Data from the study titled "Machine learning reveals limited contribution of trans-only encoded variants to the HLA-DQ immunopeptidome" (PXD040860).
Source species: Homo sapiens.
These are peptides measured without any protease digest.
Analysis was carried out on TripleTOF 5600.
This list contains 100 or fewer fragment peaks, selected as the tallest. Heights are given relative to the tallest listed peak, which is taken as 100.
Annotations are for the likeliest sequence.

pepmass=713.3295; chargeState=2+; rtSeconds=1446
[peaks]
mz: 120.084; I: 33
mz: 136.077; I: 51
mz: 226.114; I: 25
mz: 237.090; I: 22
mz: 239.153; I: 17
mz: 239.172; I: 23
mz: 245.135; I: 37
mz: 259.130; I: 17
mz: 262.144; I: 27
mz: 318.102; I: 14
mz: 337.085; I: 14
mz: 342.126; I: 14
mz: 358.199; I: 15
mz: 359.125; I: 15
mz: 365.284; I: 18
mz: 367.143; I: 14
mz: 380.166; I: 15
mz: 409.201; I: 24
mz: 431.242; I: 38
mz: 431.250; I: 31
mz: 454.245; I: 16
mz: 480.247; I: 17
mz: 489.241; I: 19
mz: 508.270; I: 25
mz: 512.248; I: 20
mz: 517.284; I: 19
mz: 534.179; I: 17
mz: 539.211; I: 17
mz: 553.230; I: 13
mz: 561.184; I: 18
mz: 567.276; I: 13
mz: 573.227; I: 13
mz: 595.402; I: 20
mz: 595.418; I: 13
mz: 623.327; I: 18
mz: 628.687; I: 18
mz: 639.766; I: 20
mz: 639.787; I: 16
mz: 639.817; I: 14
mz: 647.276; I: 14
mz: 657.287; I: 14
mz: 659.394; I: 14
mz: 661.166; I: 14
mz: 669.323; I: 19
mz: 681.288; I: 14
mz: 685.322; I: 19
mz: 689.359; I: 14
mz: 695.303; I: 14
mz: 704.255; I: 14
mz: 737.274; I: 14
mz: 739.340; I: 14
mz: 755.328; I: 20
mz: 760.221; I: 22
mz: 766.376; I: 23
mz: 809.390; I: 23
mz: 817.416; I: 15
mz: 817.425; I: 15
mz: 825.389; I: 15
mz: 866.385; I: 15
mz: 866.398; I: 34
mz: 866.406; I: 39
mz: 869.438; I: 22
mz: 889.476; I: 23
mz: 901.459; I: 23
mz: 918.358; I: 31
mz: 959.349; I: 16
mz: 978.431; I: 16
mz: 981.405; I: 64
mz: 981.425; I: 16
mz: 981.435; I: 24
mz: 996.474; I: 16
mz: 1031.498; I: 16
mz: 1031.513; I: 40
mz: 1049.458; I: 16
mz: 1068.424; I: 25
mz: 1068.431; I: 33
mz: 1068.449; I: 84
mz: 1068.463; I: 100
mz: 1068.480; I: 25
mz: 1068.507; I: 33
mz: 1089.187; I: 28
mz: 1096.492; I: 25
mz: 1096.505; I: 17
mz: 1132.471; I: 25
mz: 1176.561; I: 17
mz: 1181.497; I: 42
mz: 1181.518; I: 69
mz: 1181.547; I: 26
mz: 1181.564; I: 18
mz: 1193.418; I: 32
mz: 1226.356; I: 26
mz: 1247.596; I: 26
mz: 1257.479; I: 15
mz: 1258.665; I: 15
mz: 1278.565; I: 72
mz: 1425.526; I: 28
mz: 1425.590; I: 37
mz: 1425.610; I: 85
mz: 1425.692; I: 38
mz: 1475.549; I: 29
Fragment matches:
| m/z | ion |
|---|---|
| 262.144 | y2 +DK |
| 409.201 | y3 +F |
| 508.270 | y4 +V |
| 866.385 | y7 +END |
| 981.425 | y8 +D |
| 1068.449 | y9 +S |
| 1181.518 | y10 +L |
| 1278.565 | y11 +P |
| 639.787 | y11++ |
| 918.358 | b8 |
Candidate: FPLSDENDVFDK, strong, 90%
PTMs: none
Chemical formula: C64H92N14O23
Precursor error: -1.1 ppm
Matched intensity: 15%
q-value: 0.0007
From protein: Interleukin-10 receptor subunit beta (IL10RB, Q08334)
Position in protein: 283-294
Observed mass: 1424.644 Da